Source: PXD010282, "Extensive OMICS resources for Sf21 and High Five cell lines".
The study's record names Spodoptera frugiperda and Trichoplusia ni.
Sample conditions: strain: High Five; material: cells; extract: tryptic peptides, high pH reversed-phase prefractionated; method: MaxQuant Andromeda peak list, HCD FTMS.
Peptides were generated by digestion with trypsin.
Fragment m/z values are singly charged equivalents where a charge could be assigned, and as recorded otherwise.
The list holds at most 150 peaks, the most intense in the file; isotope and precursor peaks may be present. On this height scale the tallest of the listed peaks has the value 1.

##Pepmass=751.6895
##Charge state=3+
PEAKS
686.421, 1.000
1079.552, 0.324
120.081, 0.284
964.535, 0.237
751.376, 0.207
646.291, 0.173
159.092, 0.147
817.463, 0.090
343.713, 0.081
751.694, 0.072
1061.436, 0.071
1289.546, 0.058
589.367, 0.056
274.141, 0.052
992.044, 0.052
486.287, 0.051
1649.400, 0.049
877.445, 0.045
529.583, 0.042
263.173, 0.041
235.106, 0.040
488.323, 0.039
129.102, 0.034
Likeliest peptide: WDDTKADDNIDFMPTILSR (good)
Mods: none
Chemical formula: C98H149N25O34S
Precursor error: +2.1 ppm
Intensity explained: 81%
Precursor neutral mass: 2252.047 Da
Residues the ladder does not order: W1-K5, A6-N9, I16-R19
Ions assigned:
* 120.08 = immonium F
* 159.09 = immonium W
* 343.71 = y6 2+
* 488.32 = y4
* 589.37 = y5
* 646.29 = b5
* 686.42 = y6
* 751.69 = parent 3+
* 817.46 = y7
* 964.54 = y8
* 1061.44 = b9
* 1079.55 = y9
* 1289.55 = b11